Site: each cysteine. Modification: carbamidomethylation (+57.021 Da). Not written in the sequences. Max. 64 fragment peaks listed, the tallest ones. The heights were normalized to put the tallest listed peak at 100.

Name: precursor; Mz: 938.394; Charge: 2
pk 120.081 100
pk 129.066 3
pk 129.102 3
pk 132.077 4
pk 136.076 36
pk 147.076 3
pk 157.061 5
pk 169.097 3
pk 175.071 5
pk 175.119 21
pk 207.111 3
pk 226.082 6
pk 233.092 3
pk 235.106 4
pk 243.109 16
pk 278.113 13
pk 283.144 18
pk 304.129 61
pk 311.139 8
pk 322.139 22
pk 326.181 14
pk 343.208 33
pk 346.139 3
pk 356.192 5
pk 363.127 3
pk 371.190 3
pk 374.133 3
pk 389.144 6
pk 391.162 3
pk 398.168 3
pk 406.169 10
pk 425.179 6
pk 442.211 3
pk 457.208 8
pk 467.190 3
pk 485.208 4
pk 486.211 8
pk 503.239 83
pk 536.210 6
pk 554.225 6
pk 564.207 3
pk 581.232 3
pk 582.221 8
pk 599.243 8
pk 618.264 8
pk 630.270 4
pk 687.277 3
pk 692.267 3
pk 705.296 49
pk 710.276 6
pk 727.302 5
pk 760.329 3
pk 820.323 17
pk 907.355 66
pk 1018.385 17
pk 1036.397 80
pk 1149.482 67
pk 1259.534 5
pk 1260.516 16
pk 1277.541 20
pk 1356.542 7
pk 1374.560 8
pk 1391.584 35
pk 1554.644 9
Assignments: 175.119 = y1 +R | 343.208 = y3 +PA | 503.239 = y4 +C | 618.264 = y5 +D | 705.296 = y6 +S | 820.323 = y7 +D | 907.355 = y8 +S | 1036.397 = y9 +E | 1149.482 = y10 +L | 1277.541 = y11 +Q | 1391.584 = y12 +N | 1554.644 = y13 +Y | 175.071 = b2 +SS | 322.139 = b3 +F | 599.243 = b5 +YN | 727.302 = b6 +Q | 326.181 = y3-NH3 | 486.211 = y4-NH3 | 1018.385 = y9-H2O | 1259.534 = y11-H2O | 1260.516 = y11-NH3 | 630.270 = y11-H2O²⁺ | 1374.560 = y12-NH3 | 157.061 = b2-H2O | 304.129 = b3-H2O | 467.190 = b4-H2O | 581.232 = b5-H2O | 582.221 = b5-NH3 | 710.276 = b6-NH3 | 147.076 = a2 | 169.097 = internal PA | 207.111 = internal SF-CO | 235.106 = internal SF | 243.109 = internal NQ | 278.113 = internal YN | 283.144 = internal FY-CO | 311.139 = internal FY | 356.192 = internal NQL | 371.190 = internal QLE | 398.168 = internal SFY | 406.169 = internal YNQ | 425.179 = internal FYN | 120.081 = F immonium | 136.076 = Y immonium
Likeliest peptide: SSFYNQLESDSDCPAR, probability 0.99
Chemical formula: C77H114N22O31S | Bond coverage: 13 of 15 | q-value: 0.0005 | Organism: Spodoptera frugiperda | Order taken from the database: P14-A15

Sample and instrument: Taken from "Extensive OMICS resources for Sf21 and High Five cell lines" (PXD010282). Species in the dataset: Spodoptera frugiperda and Trichoplusia ni. The proteins were cleaved with trypsin. Where isotope peaks gave a fragment's charge, it was converted to its singly charged m/z.